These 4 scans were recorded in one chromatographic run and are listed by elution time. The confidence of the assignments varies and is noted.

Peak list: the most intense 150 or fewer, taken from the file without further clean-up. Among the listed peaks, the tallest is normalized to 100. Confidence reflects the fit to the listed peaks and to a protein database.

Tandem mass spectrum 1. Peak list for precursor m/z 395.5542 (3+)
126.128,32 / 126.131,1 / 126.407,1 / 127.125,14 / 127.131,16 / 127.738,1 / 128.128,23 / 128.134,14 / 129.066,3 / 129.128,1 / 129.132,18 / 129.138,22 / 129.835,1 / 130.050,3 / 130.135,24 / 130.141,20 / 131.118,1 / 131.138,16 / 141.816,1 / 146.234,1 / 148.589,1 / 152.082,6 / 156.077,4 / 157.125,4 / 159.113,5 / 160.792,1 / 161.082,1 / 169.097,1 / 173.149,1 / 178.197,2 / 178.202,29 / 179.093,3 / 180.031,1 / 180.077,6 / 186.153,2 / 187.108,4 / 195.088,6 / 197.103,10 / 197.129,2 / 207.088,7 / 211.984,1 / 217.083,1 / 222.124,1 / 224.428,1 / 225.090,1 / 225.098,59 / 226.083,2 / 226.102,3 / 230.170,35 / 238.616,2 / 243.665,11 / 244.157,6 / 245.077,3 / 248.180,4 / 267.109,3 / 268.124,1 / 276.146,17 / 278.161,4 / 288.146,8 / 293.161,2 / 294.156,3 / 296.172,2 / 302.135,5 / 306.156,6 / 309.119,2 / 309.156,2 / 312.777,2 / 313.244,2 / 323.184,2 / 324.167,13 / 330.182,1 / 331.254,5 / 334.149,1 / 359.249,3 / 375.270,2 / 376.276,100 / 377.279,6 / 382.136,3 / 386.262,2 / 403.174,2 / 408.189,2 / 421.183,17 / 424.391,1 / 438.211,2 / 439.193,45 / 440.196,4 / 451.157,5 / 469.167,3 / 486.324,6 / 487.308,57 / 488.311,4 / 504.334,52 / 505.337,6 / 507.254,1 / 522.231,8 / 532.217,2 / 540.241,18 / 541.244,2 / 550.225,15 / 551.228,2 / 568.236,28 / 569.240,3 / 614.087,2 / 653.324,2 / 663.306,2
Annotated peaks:
376.28: y(1)
504.33: y(2)
225.10: b(2)
324.17: b(3)
439.19: b(4)
568.24: b(5)
359.25: y(1)-NH3
486.32: y(2)-H2O
487.31: y(2)-NH3
244.16: y(2)-NH3²⁺
207.09: b(2)-H2O
306.16: b(3)-H2O
421.18: b(4)-H2O
550.23: b(5)-H2O
663.31: b(6)-H2O
197.10: a(2)
296.17: a(3)
540.24: a(5)
159.11: int(SV-CO)
169.10: int(SV-H2O)
187.11: int(SV)
217.08: int(DE-CO)
245.08: int(DE)
302.14: int(SVD)
230.17: whole tag
126.13: tag reporter
126.13: tag reporter
127.13: tag reporter
127.13: tag reporter
128.13: tag reporter
128.13: tag reporter
129.13: tag reporter
129.13: tag reporter
129.14: tag reporter
130.14: tag reporter
130.14: tag reporter
131.14: tag reporter
226.10: b(2) isotope
377.28: y(1) isotope
440.20: b(4) isotope
488.31: y(2)-NH3 isotope
505.34: y(2) isotope
541.24: a(5) isotope
551.23: b(5)-H2O isotope
569.24: b(5) isotope
Ranked matches: {"HSVDELQK[TMT6plex]": 0.99}
Elemental formula: C48[13C]4H86N13[15N]O17 | Bonds covered: 6 of 7 | Organism: Mus musculus

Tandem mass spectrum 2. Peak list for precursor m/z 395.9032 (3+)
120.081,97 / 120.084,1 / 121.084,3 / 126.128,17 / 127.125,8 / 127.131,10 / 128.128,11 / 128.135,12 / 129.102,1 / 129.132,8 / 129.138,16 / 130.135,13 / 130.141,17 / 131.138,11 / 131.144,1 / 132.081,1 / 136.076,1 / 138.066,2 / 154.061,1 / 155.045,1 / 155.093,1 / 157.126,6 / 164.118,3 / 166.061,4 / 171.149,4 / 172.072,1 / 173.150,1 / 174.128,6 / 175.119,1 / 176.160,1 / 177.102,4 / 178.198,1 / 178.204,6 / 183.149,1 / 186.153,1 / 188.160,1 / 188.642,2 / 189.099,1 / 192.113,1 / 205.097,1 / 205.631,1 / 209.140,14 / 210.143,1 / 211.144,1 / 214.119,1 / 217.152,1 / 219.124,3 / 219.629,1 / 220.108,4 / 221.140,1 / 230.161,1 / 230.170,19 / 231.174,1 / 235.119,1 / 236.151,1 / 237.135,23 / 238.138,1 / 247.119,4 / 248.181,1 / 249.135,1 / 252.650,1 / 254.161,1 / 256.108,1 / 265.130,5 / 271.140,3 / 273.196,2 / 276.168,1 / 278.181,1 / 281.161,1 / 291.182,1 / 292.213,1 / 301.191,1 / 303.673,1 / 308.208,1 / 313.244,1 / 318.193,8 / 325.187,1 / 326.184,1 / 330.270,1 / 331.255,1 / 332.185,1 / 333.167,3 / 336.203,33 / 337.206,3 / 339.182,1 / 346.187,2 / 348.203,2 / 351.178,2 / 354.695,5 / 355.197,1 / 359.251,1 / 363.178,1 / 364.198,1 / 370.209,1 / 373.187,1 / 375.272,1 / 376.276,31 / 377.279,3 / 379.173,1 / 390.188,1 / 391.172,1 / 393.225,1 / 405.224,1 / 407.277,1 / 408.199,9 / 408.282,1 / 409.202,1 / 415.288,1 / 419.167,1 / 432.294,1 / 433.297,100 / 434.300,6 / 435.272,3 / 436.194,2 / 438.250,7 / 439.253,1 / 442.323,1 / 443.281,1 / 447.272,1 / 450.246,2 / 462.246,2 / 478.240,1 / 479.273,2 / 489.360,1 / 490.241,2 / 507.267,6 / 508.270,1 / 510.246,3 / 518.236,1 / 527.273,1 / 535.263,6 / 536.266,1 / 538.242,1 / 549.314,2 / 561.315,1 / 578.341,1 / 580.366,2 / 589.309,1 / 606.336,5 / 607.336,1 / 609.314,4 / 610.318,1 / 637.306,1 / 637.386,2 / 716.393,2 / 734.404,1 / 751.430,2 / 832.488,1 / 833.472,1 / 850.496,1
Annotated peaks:
376.28: y(1)
188.64: y(1)²⁺
433.30: y(2)
217.15: y(2)²⁺
580.37: y(3)
637.39: y(4)
751.43: y(5)
850.50: y(6)
336.20: b(3)
435.27: b(4)
549.31: b(5)
606.34: b(6)
303.67: b(6)²⁺
359.25: y(1)-NH3
415.29: y(2)-H2O
734.40: y(5)-NH3
833.47: y(6)-NH3
318.19: b(3)-H2O
589.31: b(6)-NH3
171.15: a(2)
308.21: a(3)
407.28: a(4)
578.34: a(6)
172.07: int(NG)
177.10: int(GF-CO)
205.10: int(GF)
209.14: int(VH-CO)
214.12: int(VN)
237.14: int(VH)
271.14: int(VNG)
351.18: int(HVN)
408.20: int(HVNG)
450.25: int(VHVN)
120.08: imm(F)
230.17: whole tag
126.13: tag reporter
127.13: tag reporter
127.13: tag reporter
128.13: tag reporter
128.14: tag reporter
129.13: tag reporter
129.14: tag reporter
130.14: tag reporter
130.14: tag reporter
131.14: tag reporter
131.14: tag reporter
121.08: imm(F) isotope
210.14: int(VH-CO) isotope
231.17: whole tag isotope
238.14: int(VH) isotope
337.21: b(3) isotope
377.28: y(1) isotope
408.28: a(4) isotope
409.20: int(HVNG) isotope
434.30: y(2) isotope
607.34: b(6) isotope
Ranked matches: {"VVHVNGFGK[TMT6plex]": 0.80, "VHVVNGFGK[TMT6plex]": 0.20}
Two adjacent residues could be the other way round.

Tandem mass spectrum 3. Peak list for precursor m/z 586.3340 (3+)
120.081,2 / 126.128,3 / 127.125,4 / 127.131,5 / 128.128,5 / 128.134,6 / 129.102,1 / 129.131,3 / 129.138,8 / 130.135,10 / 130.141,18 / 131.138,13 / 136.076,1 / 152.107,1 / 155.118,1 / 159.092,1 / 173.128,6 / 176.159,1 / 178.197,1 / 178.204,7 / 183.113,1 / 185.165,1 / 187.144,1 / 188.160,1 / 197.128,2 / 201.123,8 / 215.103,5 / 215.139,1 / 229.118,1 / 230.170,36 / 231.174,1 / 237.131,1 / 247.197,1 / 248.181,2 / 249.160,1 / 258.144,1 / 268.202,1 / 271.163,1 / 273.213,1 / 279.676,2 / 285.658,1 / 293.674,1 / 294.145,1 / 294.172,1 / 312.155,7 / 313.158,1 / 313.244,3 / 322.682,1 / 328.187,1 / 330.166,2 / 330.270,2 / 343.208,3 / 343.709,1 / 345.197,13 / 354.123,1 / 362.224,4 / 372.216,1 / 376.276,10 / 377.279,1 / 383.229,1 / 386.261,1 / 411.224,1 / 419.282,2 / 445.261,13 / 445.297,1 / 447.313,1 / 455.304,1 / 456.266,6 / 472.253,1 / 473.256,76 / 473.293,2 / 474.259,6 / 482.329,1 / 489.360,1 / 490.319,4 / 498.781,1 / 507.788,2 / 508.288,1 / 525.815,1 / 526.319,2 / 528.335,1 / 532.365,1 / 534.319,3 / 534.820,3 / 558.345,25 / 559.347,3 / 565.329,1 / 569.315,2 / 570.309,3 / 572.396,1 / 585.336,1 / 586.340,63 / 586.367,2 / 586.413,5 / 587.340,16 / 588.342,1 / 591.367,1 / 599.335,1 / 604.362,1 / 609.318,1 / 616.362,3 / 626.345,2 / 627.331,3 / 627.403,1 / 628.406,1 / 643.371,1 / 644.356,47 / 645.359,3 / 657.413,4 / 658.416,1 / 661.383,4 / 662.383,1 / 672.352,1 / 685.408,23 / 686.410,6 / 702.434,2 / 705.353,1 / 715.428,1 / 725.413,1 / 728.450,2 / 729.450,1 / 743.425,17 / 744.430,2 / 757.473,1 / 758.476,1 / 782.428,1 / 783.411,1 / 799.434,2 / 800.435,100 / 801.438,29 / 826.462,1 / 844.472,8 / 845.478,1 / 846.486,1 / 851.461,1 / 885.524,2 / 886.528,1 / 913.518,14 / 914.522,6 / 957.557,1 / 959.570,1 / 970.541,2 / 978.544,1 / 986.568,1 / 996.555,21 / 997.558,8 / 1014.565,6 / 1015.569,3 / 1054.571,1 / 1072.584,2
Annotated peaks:
376.28: y(1)
490.32: y(2)
294.17: y(3)²⁺
644.36: y(4)
322.68: y(4)²⁺
743.43: y(5)
372.22: y(5)²⁺
844.47: y(6)
957.56: y(7)
1072.58: y(8)
345.20: b(1)
473.26: b(2)
685.41: b(4)
800.44: b(5)
913.52: b(6)
1014.57: b(7)
473.29: y(2)-NH3
570.31: y(3)-NH3
285.66: y(3)-NH3²⁺
626.35: y(4)-H2O
627.33: y(4)-NH3
826.46: y(6)-H2O
1054.57: y(8)-H2O
569.32: b(3)-NH3
782.43: b(5)-H2O
783.41: b(5)-NH3
996.56: b(7)-H2O
445.26: a(2)
558.35: a(3)
657.41: a(4)
885.52: a(6)
986.57: a(7)
173.13: int(TV-CO)
183.11: int(TV-H2O)
187.14: int(LT-CO)
197.13: int(LT-H2O)
201.12: int(TV)
215.10: int(VD)
215.14: int(LT)
229.12: int(DL)
258.14: int(TVG)
312.16: int(DLT-H2O)
328.19: int(IVD)
330.17: int(DLT)
230.17: whole tag
126.13: tag reporter
127.13: tag reporter
127.13: tag reporter
128.13: tag reporter
128.13: tag reporter
129.13: tag reporter
129.14: tag reporter
130.14: tag reporter
130.14: tag reporter
131.14: tag reporter
231.17: whole tag isotope
313.16: int(DLT-H2O) isotope
377.28: y(1) isotope
474.26: b(2) isotope
559.35: a(3) isotope
645.36: y(4) isotope
658.42: a(4) isotope
686.41: b(4) isotope
744.43: y(5) isotope
801.44: b(5) isotope
845.48: y(6) isotope
846.49: y(6) 2nd isotope
886.53: a(6) isotope
914.52: b(6) isotope
997.56: b(7)-H2O isotope
1015.57: b(7) isotope
Ranked matches: {"[TMT6plex]-DQIVDLTVGN[Ammonia-loss]NK[TMT6plex]": 0.55, "[TMT6plex]-DQIVDLTVGNN[Ammonia-loss]K[TMT6plex]": 0.20, "other": 0.25}
Localization is not certain.

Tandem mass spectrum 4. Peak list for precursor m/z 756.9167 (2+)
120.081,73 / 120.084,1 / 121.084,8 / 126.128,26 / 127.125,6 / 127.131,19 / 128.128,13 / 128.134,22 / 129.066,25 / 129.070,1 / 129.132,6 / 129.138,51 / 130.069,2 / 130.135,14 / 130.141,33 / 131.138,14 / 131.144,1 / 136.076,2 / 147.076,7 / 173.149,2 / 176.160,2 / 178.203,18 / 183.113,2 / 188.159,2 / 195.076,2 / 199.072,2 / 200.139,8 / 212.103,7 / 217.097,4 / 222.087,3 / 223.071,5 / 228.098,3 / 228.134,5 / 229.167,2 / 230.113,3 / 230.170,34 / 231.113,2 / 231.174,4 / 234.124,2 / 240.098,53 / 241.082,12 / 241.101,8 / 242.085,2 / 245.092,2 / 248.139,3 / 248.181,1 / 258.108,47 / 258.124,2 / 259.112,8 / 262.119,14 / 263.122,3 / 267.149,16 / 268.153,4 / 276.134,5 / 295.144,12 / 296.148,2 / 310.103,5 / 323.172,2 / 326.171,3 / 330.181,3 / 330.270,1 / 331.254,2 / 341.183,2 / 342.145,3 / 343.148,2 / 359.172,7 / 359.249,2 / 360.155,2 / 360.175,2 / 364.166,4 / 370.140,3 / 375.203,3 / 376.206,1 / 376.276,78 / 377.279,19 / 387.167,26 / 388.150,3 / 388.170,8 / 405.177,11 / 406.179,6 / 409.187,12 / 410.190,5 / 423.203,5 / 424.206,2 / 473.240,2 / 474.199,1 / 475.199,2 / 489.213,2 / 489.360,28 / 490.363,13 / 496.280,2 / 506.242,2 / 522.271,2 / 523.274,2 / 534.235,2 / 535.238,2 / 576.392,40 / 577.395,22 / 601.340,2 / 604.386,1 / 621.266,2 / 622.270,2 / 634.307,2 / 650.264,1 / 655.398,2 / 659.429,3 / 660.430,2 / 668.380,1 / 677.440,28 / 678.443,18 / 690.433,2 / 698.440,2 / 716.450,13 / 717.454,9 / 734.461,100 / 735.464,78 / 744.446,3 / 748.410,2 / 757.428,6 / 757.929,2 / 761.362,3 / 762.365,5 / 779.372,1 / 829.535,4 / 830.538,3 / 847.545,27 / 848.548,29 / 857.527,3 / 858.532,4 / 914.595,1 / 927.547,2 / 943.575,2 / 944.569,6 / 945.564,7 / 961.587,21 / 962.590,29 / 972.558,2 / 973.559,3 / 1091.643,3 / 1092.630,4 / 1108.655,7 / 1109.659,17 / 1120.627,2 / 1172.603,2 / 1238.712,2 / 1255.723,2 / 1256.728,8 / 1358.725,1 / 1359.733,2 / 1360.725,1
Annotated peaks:
376.28: y(1)
489.36: y(2)
576.39: y(3)
677.44: y(4)
734.46: y(5)
847.55: y(6)
961.59: y(7)
1108.66: y(8)
1255.72: y(9)
258.11: b(2)
405.18: b(3)
779.37: b(6)
359.25: y(1)-NH3
659.43: y(4)-H2O
716.45: y(5)-H2O
829.54: y(6)-H2O
943.58: y(7)-H2O
944.57: y(7)-NH3
240.10: b(2)-H2O
241.08: b(2)-NH3
387.17: b(3)-H2O
388.15: b(3)-NH3
534.24: b(4)-H2O
761.36: b(6)-H2O
230.11: a(2)
748.41: parent-NH3²⁺
200.14: int(NL-CO)
228.13: int(NL)
234.12: int(FN-CO)
248.14: int(QF-CO)
262.12: int(FN)
267.15: int(FF-CO)
276.13: int(QF)
295.14: int(FF)
375.20: int(FNL)
409.19: int(FFN)
423.20: int(QFF)
522.27: int(FFNL)
120.08: imm(F)
230.17: whole tag
126.13: tag reporter
127.13: tag reporter
127.13: tag reporter
128.13: tag reporter
128.13: tag reporter
129.13: tag reporter
129.14: tag reporter
130.14: tag reporter
130.14: tag reporter
131.14: tag reporter
131.14: tag reporter
121.08: imm(F) isotope
231.17: whole tag isotope
241.10: b(2)-H2O isotope
242.09: b(2)-NH3 isotope
259.11: b(2) isotope
263.12: int(FN) isotope
268.15: int(FF-CO) isotope
296.15: int(FF) isotope
376.21: int(FNL) isotope
377.28: y(1) isotope
388.17: b(3)-H2O isotope
406.18: b(3) isotope
410.19: int(FFN) isotope
424.21: int(QFF) isotope
490.36: y(2) isotope
577.40: y(3) isotope
660.43: y(4)-H2O isotope
678.44: y(4) isotope
717.45: y(5)-H2O isotope
735.46: y(5) isotope
830.54: y(6)-H2O isotope
Ranked matches: {"EQFFNLGTSIK[TMT6plex]": 0.99}
Elemental formula: C67[13C]4H110N15[15N]O20 | Bonds covered: 9 of 10 | Organism: Mus musculus

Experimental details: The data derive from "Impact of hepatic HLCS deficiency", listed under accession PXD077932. In terms of species, the sample is from Mus musculus. Conditions of this sample: run type: fraction series; material: liver; genotype: Hlcs floxed; time: 24 h fasted; tmt mix: eGFP-injected control and iCre-injected Hlcs liver knockout; fraction: 3. Cleaved with trypsin. The instrument in this experiment was Orbitrap Fusion Lumos; ions were fragmented by HCD.